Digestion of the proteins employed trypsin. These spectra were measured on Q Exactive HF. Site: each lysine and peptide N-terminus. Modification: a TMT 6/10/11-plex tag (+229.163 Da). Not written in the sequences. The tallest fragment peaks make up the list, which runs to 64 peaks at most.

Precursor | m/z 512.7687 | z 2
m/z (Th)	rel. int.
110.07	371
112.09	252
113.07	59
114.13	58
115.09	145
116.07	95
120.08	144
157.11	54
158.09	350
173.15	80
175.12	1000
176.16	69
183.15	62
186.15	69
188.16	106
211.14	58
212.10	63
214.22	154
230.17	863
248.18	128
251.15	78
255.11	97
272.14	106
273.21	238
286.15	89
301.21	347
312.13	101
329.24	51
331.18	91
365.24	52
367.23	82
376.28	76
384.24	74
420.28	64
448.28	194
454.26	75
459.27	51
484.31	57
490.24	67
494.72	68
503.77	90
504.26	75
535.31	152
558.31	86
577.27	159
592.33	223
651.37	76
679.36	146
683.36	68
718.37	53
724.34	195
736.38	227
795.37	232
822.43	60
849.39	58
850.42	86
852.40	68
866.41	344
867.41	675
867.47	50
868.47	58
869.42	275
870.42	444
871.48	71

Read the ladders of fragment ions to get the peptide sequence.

Since the precursor at m/z 512.7687 has charge 2+, its neutral mass is 1023.523 Da.

From the C-terminus, the y series, with water plus one proton (19.018) as its origin:
y1 175.12: +156.10 = R
y(n) 490.24: +315.12 = a mass that would fit E + W
y(n) 577.27: +87.03 = S
y(n) 724.34: +147.07 = F
Delta (MH+ - last y): 300.19 = A with the terminal +229.16

b ions read from the N-terminal end; the starting point is a proton (1.007):
b1 301.21: +300.20 = A with the terminal +229.16
b2 448.28: +147.07 = F
b3 535.31: +87.03 = S
b4 592.33: +57.02 = G
b5 679.36: +87.03 = S
b6 736.38: +57.02 = G
b7 850.42: +114.04 = N
MH+ minus water minus the last b ion: 156.10 = R

Calculated mass 1023.530 Da; matched peptide AFSGSGNR.

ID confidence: confident
What each peak is:
- imm(R-NH3), 112.09
- imm(F), 120.08
- y1-H2O, 157.11
- y1-NH3, 158.09
- y1, 175.12
- tag ion, 230.17
- y2-NH3, 272.14
- a1, 273.21
- b1, 301.21
- a2, 420.28
- b2, 448.28
- y5, 490.24
- parent-H2O 2+, 503.77
- parent-NH3 2+, 504.26
- b3, 535.31
- y6, 577.27
- b4, 592.33
- a5, 651.37
- b5, 679.36
- b6-H2O, 718.37
- y7, 724.34
- b6, 736.38
- a7, 822.43
- b7, 850.42